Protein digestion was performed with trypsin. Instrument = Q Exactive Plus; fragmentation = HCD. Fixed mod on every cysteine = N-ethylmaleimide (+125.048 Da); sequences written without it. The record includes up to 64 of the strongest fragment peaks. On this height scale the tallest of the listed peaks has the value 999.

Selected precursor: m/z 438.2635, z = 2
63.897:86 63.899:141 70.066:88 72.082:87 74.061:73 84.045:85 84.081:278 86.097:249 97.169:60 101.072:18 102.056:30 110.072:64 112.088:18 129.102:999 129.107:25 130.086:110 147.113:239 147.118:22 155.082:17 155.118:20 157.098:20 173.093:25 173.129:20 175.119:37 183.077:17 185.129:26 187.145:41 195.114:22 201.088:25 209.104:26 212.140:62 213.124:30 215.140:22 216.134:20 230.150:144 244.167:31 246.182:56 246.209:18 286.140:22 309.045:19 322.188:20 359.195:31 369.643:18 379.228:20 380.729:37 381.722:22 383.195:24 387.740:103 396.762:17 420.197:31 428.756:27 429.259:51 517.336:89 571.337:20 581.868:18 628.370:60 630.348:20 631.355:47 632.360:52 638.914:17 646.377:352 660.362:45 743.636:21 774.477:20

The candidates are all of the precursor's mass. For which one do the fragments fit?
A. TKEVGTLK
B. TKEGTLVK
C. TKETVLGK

Which one? B, TKEGTLVK. b and y ions matched to peaks: 7 for A, 9 for B and 7 for C.

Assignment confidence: 98%
Fragment annotation:
  72.08 imm. V
  74.06 a1
  84.05 imm. E-H2O
  84.08 imm. K-NH3
  86.10 imm. L/I
  102.06 imm. E
  129.10 y1-H2O
  130.09 y1-NH3
  147.11 y1
  212.14 b2-H2O
  213.12 b2-NH3
  230.15 b2
  246.18 y2
  359.20 b3
  379.23 y7-NH3++
  387.74 y7++
  429.26 p-H2O++
  517.34 y5
  628.37 y6-H2O
  630.35 b6
  646.38 y6
  774.48 y7